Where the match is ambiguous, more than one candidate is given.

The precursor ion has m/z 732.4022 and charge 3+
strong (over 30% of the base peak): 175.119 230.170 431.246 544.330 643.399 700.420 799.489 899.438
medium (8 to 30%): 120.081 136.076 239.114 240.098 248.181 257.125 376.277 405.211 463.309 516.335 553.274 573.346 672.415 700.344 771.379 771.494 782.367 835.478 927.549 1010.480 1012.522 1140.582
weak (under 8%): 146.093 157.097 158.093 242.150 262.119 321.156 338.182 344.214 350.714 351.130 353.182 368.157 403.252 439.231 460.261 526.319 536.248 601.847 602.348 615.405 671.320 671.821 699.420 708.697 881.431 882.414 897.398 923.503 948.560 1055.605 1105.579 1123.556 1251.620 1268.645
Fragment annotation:
  175.119 y1 +R
  338.182 y2 +Y
  439.231 y3 +T
  553.274 y4 +N
  700.344 y5 +F
  771.379 y6 +A
  899.438 y7 +Q
  1012.522 y8 +L
  1140.582 y9 +Q
  1268.645 y10 +Q
  344.214 b1 +(tmt)-N
  431.246 b2 +S
  544.330 b3 +L
  643.399 b4 +V
  700.420 b5 +G
  799.489 b6 +V
  927.549 b7 +Q
  1055.605 b8 +Q
  158.093 y1-NH3
  321.156 y2-NH3
  536.248 y4-NH3
  881.431 y7-H2O
  882.414 y7-NH3
  1123.556 y9-NH3
  1251.620 y10-NH3
  526.319 b3-H2O
  403.252 a2
  516.335 a3
  615.405 a4
  771.494 a6
  157.097 internal VG
  242.150 internal QL
  257.125 internal QQ
  262.119 internal FN
  120.081 imm F
  136.076 imm Y
  230.170 cleaved tag
Proposed sequence: (tmt)-NSLVGVQQQLQAFNTYR (prob. 0.90)
Matched intensity: 73%; Backbone bonds with an ion: 16 of 16; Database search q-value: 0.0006; Protein's organism: Homo sapiens; Neutral mass: 2194.185 Da; Specificity: one end was not made by the enzyme; Order not fixed by the main ion series: none

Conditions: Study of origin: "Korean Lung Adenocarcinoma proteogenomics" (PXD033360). In terms of species, the sample is from Homo sapiens. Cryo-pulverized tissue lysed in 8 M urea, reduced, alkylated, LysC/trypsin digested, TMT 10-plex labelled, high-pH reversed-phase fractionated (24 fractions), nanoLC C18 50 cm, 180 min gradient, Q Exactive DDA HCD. Conditions of this sample: material: lung tissue; clinical group: never-smoker lung adenocarcinoma without EGFR or ALK alteration; extract: tryptic peptides, high-pH reversed-phase fraction, global proteome; fraction: 14. Protein digestion was performed with trypsin. The fragmentation method was HCD, and the measurements were made on Q Exactive.